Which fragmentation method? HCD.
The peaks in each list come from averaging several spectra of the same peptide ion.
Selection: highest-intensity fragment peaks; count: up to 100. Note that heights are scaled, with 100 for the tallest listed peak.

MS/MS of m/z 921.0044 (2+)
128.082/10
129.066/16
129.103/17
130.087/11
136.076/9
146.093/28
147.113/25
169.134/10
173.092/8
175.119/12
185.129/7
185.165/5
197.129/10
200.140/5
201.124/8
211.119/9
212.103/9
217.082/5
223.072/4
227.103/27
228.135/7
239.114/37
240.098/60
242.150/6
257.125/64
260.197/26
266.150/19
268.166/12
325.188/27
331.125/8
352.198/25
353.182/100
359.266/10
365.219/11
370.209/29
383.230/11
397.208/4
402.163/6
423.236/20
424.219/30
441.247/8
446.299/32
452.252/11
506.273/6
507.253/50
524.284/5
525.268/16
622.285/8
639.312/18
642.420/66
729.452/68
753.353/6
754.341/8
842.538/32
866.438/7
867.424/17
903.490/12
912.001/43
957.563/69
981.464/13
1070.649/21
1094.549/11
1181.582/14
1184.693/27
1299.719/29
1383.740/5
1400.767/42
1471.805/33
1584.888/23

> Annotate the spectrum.
  129.103 y1-18
  130.087 y1-17
  147.113 y1
  169.134 internal PV-28
  173.092 internal AT
  185.129 internal LA
  197.129 internal PV
  200.140 internal NI-28
  201.124 internal IS
  217.082 internal TD
  228.135 internal NI
  239.114 b2-18
  240.098 b2-17
  242.150 internal QL
  257.125 b2
  260.197 y2
  331.125 internal TDN
  352.198 b3-18
  353.182 b3-17
  359.266 y3
  370.209 b3
  383.230 internal PVSV
  402.163 internal ATDN
  423.236 b4-18
  424.219 b4-17
  441.247 b4
  446.299 y4
  524.284 b5-18
  525.268 b5-17
  639.312 b6-18
  642.420 y6
  729.452 y7
  753.353 b7-18
  754.341 b7-17
  842.538 y8
  866.438 b8-18
  867.424 b8-17
  912.001 p-18^2+
  957.563 y9
  981.464 b9-18
  1070.649 y10
  1094.549 b10-18
  1181.582 b11-18
  1184.693 y11
  1299.719 y12
  1383.740 y13-17
  1400.767 y13
  1471.805 y14
  1584.888 y15

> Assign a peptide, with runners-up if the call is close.
QQLATDNIDISPVSVIK
Estimated probability: 99%
Alternative assignments: none close

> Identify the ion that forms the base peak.
m/z: 353.182 | Ion: b3-17 | Description: the first 3 residues (QQL), charge 1+ after loss of ammonia

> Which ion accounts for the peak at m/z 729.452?
m/z 729.452 is due to y7, that is, the last 7 residues (SPVSVIK), charge 1+.

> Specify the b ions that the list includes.
b2, b3 and b4.

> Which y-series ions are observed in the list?
y1, y2, y3, y4, y6, y7, y8, y9, y10, y11, y12, y13, y14 and y15.